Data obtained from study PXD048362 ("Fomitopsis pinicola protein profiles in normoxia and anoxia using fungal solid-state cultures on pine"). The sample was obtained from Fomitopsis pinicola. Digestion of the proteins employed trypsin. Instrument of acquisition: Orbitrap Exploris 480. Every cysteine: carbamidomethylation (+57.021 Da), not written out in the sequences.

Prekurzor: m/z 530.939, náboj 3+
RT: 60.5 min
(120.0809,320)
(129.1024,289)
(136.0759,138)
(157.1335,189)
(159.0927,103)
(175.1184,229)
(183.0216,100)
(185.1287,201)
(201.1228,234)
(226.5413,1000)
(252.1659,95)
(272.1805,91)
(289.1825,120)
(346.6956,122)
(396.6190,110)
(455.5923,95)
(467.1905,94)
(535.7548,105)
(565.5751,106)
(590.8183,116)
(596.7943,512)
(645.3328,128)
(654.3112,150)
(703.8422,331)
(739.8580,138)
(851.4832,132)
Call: LAVDAWGADDRFVR (0.90)
Elemental formula: C71H107N21O21 | Calculated mass: 1589.7950 Da | Share of listed intensity explained: 43% | Cleavages seen: 6 of 13 | Neutral mass: 1589.795 Da | Order not shown by the fragments: L1-A2, A5-D9, R11-V13
Assigned peaks: {"immonium F": 120.0809, "a2": 157.1335, "immonium W": 159.0927, "y1": 175.1184, "b2": 185.1287, "y4++": 289.1825, "y5++": 346.6956, "y10++": 596.7943, "y11++": 654.3112, "y12++": 703.8422}